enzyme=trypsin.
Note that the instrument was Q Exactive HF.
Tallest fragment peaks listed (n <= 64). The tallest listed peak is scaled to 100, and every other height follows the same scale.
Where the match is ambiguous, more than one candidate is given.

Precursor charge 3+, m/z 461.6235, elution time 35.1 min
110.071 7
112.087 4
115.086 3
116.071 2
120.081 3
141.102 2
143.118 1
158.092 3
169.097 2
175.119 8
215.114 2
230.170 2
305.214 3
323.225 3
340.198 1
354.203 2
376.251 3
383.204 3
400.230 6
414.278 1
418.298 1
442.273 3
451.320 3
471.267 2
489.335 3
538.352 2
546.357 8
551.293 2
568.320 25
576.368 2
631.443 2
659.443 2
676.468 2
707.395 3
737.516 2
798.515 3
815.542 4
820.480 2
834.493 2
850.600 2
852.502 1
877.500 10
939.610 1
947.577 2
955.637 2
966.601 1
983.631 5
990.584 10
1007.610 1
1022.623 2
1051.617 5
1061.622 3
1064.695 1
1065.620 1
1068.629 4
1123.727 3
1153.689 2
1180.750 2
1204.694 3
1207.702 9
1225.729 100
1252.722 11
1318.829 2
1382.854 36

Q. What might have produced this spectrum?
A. [TMTpro]-ALGLRPAPAGR
Estimated probability: 99%

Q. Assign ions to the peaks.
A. immonium R-NH3 (112.087); y(1)-NH3 (158.092); y(1) (175.119); y(2)-NH3 (215.114); whole tag (305.214); y(7)-NH3++ (354.203); b(1) (376.251); y(4)-NH3 (383.204); y(4) (400.230); y(5) (471.267); b(2) (489.335); b(3) (546.357); y(6)-NH3 (551.293); y(6) (568.320); b(9)++ (576.368); a(4) (631.443); b(4) (659.443); y(7)-NH3 (707.395); b(5)-NH3 (798.515); b(5) (815.542); y(8)-NH3 (820.480); y(9)-NH3 (877.500); a(7) (955.637); b(7)-NH3 (966.601); b(7) (983.631); y(10)-NH3 (990.584); y(10) (1007.610); precursor (1382.854)

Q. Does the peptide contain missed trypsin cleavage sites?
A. Count: 0.